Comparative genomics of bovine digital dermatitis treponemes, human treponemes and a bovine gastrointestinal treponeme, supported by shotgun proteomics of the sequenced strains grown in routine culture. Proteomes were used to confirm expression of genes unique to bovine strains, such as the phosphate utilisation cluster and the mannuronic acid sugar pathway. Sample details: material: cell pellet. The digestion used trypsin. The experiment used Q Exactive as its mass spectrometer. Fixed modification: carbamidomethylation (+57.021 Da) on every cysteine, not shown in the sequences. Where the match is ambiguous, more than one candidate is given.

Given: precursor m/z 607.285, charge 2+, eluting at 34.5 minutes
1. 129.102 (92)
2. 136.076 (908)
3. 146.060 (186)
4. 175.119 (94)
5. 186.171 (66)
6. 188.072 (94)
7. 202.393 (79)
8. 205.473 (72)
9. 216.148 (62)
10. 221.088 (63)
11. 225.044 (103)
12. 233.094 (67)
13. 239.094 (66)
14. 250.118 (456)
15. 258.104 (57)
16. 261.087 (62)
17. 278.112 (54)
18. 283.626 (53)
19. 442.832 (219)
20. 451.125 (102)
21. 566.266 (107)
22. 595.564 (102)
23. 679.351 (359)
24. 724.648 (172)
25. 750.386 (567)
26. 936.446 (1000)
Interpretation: NYGEAINNYR [99%]
Mods: none
Molecular formula: C52H76N16O18
Matched intensity: 69%
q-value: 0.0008
Source protein: Uncharacterized protein (HMPREF9195_01049, A0AA87TF90)
Protein positions: 416-425
Measured neutral mass: 1212.555 Da
Stretches of unproven order: N1-Y2, G3-E4, N7-Y9
Fragment matches: imm. Y (136.076); y1 (175.119); a2 (250.118); b2-NH3 (261.087); b2 (278.112); y4 (566.266); y5 (679.351); y6 (750.386); y8 (936.446)